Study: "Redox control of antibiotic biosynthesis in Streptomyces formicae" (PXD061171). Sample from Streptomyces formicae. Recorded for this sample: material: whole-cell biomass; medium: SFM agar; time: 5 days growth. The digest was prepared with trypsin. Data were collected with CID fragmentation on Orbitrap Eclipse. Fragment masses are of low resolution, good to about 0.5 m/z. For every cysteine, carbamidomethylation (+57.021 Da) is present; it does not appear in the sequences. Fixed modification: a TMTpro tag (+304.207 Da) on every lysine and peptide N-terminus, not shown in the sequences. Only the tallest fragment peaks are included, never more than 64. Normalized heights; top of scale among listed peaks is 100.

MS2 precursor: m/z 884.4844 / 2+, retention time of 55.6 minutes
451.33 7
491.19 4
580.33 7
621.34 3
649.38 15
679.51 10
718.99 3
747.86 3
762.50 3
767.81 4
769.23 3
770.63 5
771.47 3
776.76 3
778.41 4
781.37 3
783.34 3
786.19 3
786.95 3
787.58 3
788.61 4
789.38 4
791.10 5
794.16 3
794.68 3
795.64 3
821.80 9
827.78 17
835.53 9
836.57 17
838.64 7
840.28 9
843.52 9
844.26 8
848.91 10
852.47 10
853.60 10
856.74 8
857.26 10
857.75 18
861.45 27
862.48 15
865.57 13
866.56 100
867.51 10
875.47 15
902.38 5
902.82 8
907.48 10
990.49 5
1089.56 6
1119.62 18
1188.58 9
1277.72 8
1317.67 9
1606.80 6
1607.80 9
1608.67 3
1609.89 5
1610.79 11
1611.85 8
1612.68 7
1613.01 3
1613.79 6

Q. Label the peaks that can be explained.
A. 451.33 [y1]; 491.19 [b2]; 580.33 [y2]; 621.34 [a4]; 649.38 [b4]; 679.51 [y3]; 778.41 [y4]; 843.52 [b6-18]; 861.45 [b6]; 862.48 [b6 13C]; 875.47 [parent-18^2]; 907.48 [y5]; 990.49 [b7]; 1089.56 [b8]; 1119.62 [y7]; 1188.58 [b9]; 1277.72 [y9]; 1317.67 [b10]

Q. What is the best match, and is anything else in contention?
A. GEGTPDEVVEK (prob. 99%)

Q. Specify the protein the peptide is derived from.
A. Aspartyl/glutamyl-tRNA(Asn/Gln) amidotransferase subunit B (gatB, A0A291QGN3), residues 423 to 433.

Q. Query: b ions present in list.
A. b2, b4, b6, b7, b8, b9 and b10.

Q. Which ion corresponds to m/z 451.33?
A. m/z 451.33 is y1: the last residue (K), charge 1+.

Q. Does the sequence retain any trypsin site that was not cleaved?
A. None present.